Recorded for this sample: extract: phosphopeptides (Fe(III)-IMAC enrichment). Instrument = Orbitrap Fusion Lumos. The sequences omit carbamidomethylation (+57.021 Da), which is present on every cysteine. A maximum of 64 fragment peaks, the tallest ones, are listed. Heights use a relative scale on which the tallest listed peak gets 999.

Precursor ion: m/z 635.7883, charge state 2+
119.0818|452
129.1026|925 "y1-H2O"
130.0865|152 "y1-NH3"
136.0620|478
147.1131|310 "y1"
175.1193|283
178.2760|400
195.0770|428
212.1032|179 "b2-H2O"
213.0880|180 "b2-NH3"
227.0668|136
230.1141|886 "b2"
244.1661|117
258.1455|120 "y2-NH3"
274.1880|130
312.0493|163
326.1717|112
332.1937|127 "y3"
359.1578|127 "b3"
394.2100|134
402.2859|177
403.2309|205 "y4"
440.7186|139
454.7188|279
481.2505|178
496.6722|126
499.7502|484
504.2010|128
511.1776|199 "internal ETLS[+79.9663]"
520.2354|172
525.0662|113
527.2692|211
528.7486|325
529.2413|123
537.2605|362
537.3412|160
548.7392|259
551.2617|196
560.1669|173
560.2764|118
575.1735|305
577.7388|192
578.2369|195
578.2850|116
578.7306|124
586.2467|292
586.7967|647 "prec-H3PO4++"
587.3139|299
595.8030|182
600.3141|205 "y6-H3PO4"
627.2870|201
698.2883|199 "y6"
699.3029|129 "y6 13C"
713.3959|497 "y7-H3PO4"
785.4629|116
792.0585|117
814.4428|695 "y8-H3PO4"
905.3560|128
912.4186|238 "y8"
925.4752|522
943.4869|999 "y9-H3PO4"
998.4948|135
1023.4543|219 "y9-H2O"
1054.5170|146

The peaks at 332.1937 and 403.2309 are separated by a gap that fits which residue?
The distance between the peaks is 71.0372, which fits the residue mass of alanine (A), 71.0371.

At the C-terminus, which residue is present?
K, lysine.

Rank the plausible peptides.
  TQETLS[+79.9663]QAGQK (confident)

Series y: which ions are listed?
y1, y3, y4, y6 and y8.

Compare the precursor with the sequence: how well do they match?
Theory gives m/z 635.7874; the error is then +1.4 ppm.

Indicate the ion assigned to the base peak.
That's y9-H3PO4 at m/z 943.4869, in other words the last 9 residues (ETLSQAGQK), charge 1+ after loss of phosphoric acid.